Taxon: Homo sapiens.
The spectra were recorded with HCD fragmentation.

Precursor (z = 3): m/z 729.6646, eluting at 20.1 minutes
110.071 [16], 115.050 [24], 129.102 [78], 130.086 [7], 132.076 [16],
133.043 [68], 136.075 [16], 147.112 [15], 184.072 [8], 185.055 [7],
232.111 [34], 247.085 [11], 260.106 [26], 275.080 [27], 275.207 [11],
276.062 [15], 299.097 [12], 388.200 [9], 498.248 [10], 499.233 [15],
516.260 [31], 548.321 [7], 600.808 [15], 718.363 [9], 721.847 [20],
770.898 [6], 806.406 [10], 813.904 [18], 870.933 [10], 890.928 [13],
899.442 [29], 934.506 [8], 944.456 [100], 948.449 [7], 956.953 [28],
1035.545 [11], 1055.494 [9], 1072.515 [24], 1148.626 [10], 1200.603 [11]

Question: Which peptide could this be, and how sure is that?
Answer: GGC(+57.02)DGNSNNYLTKEEC(+57.02)LKK
How sure: 99%

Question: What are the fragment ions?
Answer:
115.050	b2
129.102	y1-H2O
130.086	y1-NH3
133.043	imm C(cam)
136.075	imm Y
147.112	y1
247.085	a3
275.080	b3
275.207	y2
548.321	y4
806.406	y6
813.904	y13++
870.933	y14++
890.928	y15-NH3++
899.442	y15++
934.506	y7
948.449	y16-NH3++
956.953	y16++
1035.545	y8
1148.626	y9

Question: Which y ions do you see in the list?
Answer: y1, y2, y4, y6, y7, y8, y9, y13, y14, y15 and y16.